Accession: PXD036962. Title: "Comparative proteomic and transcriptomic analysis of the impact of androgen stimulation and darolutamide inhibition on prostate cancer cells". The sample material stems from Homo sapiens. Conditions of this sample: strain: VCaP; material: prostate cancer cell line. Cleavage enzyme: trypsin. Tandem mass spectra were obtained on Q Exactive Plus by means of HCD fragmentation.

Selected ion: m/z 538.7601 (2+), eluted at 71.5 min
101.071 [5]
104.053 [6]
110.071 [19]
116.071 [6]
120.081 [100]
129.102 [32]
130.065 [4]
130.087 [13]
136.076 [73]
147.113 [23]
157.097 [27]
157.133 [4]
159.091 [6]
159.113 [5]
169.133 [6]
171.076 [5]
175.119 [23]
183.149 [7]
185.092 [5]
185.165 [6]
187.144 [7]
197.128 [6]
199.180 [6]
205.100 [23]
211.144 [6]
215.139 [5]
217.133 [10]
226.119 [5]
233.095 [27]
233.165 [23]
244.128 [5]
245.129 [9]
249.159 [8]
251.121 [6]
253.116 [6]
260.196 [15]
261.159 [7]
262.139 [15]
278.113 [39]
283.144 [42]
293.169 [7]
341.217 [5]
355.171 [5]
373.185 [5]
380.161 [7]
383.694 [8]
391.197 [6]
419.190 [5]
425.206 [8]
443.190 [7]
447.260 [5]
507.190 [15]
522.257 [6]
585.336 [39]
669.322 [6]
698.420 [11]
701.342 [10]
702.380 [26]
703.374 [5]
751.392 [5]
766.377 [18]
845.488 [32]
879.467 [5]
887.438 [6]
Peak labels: 104.05 = imm M, 120.08 = imm F, 129.10 = y1-H2O, 130.09 = y1-NH3, 136.08 = imm Y, 147.11 = y1, 253.12 = y4-NH3++, 260.20 = y2, 283.14 = a2, 383.69 = y6++, 507.19 = int(PFM[Oxidation]D), 522.26 = y4, 669.32 = y5, 702.38 = y6-CH4SO, 766.38 = y6
Interpretation: YFPFM[Oxidation]DLK (confident, 99%)
Modified residues: oxidation on M5; Monoisotopic mass: 1075.5049 Da; Error: +0.7 ppm; Matched intensity: 43%; Bonds covered: 5 of 7; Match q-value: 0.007; Precursor neutral mass: 1075.506 Da